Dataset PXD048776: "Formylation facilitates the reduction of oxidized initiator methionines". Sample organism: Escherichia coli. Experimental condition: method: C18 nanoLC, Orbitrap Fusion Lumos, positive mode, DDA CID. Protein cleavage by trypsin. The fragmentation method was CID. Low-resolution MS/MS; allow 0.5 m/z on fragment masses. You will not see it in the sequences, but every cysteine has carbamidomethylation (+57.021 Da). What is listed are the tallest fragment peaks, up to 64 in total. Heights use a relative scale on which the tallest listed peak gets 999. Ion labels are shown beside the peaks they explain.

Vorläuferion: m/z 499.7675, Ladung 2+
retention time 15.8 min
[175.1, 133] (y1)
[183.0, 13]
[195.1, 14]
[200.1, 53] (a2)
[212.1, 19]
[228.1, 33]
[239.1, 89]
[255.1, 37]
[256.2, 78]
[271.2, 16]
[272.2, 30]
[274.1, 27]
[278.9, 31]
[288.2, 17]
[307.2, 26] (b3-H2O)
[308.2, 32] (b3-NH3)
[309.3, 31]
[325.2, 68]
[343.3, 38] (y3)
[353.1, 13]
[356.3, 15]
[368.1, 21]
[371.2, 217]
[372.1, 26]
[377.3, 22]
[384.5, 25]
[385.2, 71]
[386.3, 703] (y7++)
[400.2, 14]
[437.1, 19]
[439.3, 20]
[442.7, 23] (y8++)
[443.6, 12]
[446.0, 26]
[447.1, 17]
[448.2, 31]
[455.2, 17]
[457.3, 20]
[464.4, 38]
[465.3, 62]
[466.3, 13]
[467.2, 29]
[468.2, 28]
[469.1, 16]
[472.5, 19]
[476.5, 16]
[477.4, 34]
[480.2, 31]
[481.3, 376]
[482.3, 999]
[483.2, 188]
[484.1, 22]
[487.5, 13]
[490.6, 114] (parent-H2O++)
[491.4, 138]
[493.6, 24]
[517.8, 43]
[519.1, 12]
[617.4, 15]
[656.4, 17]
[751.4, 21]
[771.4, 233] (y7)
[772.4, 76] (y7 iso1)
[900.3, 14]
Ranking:
- NIPGHHPAR (firm, 99%)
Modifications: none | Elemental formula: C43H67N17O11 | Bond coverage: 4 of 8 | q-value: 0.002 | Termini: one end was not made by the enzyme